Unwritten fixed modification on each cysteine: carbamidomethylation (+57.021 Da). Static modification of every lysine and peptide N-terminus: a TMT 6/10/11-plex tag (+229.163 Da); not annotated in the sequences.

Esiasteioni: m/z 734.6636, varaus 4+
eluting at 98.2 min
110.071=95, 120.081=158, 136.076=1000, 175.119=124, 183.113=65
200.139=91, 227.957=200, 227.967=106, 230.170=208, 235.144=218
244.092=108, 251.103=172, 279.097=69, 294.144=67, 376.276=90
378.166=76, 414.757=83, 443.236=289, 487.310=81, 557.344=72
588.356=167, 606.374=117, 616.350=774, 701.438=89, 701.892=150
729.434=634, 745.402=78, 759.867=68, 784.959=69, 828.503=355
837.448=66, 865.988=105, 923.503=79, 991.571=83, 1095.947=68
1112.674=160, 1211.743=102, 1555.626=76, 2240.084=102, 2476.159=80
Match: GSLEIVYVDYENIVNVVKPGNR (near certain, 99%)
PTMs: only the fixed ones
Monoisotopic mass: 2934.6221 Da
Precursor mass error: +1.1 ppm
Bond coverage: 11 of 21
Neutral mass: 2934.625 Da
Stretches of unproven order: G1-L3, Y10-I13, N15-K18, P19-N21
Peak identities: imm Y = 136.076; b4 = 616.350; b5 = 729.434; b6 = 828.503; y4 = 443.236; cleaved tag = 230.170; internal DY-CO = 251.103; a4 = 588.356; y8 = 1112.674; y1 = 175.119; y9(2+) = 606.374; internal EN = 244.092; y13(2+) = 865.988; y9 = 1211.743; a5 = 701.438; b7 = 991.571; b3 = 487.310; y14(2+) = 923.503; internal YVD = 378.166; internal DY = 279.097

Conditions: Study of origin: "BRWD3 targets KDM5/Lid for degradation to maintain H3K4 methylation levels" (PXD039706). The biological material was derived from Drosophila melanogaster. Experimental condition: material: embryos; time: 18-24 h after egg laying; extract: anti-HA immunoprecipitation; mixed conditions: BRWD3-HA IP and Oregon-R control IP, 3 replicates each. Protease: trypsin. Run on Orbitrap Fusion, fragmented with HCD.